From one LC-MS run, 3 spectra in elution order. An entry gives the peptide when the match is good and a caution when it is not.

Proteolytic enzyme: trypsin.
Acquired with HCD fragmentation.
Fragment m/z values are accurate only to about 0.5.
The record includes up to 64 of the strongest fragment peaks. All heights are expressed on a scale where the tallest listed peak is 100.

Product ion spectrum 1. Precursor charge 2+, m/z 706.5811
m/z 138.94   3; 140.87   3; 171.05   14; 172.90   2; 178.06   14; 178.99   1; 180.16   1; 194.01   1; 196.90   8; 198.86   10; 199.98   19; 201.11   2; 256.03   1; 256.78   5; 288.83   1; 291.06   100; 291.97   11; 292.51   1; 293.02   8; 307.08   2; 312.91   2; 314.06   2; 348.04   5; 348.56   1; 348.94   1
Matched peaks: no assignments
Top candidate: not identified

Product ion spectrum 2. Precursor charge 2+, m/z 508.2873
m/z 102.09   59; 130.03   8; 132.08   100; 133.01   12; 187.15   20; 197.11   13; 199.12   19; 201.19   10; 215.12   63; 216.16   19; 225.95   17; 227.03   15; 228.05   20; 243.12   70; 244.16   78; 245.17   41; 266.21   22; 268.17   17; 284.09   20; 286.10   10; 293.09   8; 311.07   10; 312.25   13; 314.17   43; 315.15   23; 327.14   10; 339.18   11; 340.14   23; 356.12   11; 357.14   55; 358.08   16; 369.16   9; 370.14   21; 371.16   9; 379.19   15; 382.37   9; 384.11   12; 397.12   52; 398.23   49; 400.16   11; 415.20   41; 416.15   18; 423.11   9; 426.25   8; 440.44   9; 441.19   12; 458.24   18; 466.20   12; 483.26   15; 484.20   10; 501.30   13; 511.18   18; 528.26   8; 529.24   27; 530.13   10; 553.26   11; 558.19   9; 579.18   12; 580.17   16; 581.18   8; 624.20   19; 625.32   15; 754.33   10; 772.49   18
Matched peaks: 132.08 y1, 243.12 b2, 215.12 a2, 314.17 b3, 415.20 b4, 286.10 a3, 754.33 b7-NH3, 528.26 b5
Top candidate: LEATINELI
ID confidence: 0.95

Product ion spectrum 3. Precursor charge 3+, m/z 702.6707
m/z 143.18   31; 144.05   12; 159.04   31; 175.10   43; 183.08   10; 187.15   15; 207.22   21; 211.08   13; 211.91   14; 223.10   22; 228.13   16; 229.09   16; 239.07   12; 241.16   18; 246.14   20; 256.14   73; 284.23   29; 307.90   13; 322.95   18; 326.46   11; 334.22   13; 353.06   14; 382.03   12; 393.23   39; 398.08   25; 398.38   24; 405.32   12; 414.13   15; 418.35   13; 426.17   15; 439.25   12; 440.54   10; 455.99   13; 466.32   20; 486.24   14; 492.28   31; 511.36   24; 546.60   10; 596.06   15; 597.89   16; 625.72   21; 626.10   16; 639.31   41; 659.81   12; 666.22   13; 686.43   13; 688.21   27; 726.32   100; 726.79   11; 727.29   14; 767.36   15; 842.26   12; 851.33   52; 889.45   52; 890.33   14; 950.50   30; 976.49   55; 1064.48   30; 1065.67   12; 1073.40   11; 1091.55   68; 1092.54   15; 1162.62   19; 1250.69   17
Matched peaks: no assignments
Top candidate: no peptide assigned